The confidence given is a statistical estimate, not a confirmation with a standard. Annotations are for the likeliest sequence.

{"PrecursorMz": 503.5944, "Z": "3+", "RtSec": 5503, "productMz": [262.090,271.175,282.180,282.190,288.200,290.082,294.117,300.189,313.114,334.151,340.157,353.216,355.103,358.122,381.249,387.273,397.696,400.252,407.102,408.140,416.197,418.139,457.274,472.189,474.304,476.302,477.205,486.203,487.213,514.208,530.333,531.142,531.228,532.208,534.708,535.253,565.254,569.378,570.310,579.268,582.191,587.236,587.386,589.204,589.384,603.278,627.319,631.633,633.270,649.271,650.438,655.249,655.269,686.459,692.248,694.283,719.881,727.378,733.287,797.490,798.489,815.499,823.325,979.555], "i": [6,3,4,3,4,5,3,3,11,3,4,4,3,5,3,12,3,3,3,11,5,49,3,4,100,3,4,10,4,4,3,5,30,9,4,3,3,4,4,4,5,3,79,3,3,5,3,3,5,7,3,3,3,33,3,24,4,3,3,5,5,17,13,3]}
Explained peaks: y2+ at 288.200, y3+ at 387.273, y4+ at 474.304, y5+ at 587.386, y6+ at 686.459, y7+ at 815.499, b2+ at 290.082, b3+ at 418.139, b4+ at 531.228, b5+ at 694.283, b6+ at 823.325, y2-NH3+ at 271.175, y4-NH3+ at 457.274, y5-H2O+ at 569.378, y7-H2O+ at 797.490, a2+ at 262.090, internal-VLS-H2O at 282.180, internal-VLS at 300.189, internal-C(+71.04)QI at 416.197
Rank 1: DC(+71.04)QIYEVLSVIR
Certainty: 99%
Close rivals: none close
Modified residues: propionamide on C2; Elemental formula: C66H109N17O21S; Calculated mass: 1507.7705 Da; Precursor mass error: -6.0 ppm; Matched intensity: 67%; Bond coverage: 9 of 11; Source protein: Dihydropyrimidinase-related protein 2 (DPYSL2, Q16555); Species: Homo sapiens; Termini: one end was not made by the enzyme; Stretches of unproven order: D1-C2, I11-R12

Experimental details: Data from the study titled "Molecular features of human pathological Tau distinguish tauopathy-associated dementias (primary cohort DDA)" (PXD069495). Sample organism: Homo sapiens. The sample: material: cerebral cortex; clinical group: Alzheimer disease; extract: sarkosyl-insoluble fraction. Enzymatic digestion was performed using trypsin. Which instrument? timsTOF Pro.